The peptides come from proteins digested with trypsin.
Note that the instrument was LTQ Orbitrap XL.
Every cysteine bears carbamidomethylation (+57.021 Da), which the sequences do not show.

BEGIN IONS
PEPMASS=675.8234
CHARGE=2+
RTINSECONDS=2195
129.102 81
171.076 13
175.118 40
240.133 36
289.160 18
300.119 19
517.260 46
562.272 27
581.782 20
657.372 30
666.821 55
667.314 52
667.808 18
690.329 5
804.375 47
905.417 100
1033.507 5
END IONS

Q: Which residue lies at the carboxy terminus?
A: Arginine (R)

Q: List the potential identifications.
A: {"STEKTNQSWGGR": "99%"}

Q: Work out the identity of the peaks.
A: 171.076: b2-H2O; 175.118: y1; 289.160: y3; 300.119: b3-H2O; 517.260: y9^2; 562.272: y5; 581.782: y10^2; 666.821: precursor-H2O^2; 667.314: precursor-NH3^2; 690.329: y6; 804.375: y7; 905.417: y8; 1033.507: y9

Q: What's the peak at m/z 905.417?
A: m/z 905.417 is due to y8, that is, the last 8 residues (TNQSWGGR), charge 1+.

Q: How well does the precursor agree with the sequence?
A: Calculation gives m/z 675.8235, hence an error of -0.1 ppm.

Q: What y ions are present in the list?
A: y1, y3, y5, y6, y7, y8, y9 and y10.

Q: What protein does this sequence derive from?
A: Argininosuccinate lyase (argH, P59618), residues 2 to 13.